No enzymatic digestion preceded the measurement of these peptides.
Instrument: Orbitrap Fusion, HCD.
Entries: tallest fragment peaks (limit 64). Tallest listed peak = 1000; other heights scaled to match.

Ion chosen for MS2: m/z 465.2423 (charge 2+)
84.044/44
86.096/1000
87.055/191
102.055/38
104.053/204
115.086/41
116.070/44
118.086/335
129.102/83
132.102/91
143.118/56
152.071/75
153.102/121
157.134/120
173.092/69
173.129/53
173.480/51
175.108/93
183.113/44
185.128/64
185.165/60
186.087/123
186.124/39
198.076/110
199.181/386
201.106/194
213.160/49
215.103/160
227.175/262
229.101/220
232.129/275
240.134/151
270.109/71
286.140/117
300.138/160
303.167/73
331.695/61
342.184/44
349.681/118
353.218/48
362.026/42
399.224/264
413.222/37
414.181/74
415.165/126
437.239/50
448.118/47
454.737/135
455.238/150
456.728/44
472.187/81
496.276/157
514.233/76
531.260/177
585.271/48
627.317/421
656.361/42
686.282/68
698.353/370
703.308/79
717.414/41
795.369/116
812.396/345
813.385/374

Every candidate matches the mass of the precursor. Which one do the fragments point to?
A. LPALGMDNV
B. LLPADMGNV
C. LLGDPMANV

Candidate C, LLGDPMANV.

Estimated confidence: high, 99%
Peak assignments: 86.10 imm(L/I); 627.32 b6; 199.18 a2; 698.35 b7; 812.40 b8; 118.09 y1; 232.13 y2; 399.22 b4; 227.18 b2; 229.10 internal PM; 104.05 imm(M); 201.11 internal PM-CO; 87.06 imm(N); 531.26 y5; 215.10 y2-NH3; 300.14 internal PMA; 496.28 b5; 415.17 internal DPMA; 186.09 internal AN; 286.14 y3-NH3; 795.37 b8-NH3; 703.31 y7; 514.23 y5-NH3; 414.18 internal PMAN; 303.17 y3; 270.11 internal GDP; 686.28 y7-NH3; 456.73 p-NH3++